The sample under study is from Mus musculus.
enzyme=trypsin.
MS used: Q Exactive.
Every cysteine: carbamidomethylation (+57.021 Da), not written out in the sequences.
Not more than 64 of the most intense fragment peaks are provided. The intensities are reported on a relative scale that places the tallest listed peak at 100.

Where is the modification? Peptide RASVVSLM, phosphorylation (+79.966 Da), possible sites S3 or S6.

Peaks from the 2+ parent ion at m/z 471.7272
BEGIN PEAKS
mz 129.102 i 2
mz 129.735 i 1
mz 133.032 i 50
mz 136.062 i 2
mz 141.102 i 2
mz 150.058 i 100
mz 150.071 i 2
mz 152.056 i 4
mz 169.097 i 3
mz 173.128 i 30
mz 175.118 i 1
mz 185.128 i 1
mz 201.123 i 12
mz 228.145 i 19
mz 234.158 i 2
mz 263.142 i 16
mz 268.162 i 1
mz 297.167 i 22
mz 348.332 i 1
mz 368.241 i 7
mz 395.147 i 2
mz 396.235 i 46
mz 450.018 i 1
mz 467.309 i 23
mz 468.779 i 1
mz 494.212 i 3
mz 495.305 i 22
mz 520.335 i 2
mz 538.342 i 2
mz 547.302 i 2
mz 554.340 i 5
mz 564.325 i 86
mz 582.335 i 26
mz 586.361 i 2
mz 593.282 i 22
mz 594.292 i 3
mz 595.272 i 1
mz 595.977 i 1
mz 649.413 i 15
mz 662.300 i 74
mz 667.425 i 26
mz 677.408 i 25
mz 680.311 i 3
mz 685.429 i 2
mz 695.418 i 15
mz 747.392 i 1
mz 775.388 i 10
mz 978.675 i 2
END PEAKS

Position of the modification: S3. Written out: RAS[Phospho]VVSLM. Ion evidence (b3 at 395.147, b4 at 494.212 and b5 at 593.282) fits S3, not S6.

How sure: 0.99
Interpreted peaks:
mz,ion
150.058,y1
263.142,y2
228.145,b2
395.147,b3
494.212,b4
593.282,b5
680.311,b6
297.167,b3-H3PO4
396.235,b4-H3PO4
495.305,b5-H3PO4
582.335,b6-H3PO4
662.300,b6-H2O
695.418,b7-H3PO4
775.388,b7-H2O
173.128,internal SL-CO
201.123,internal SL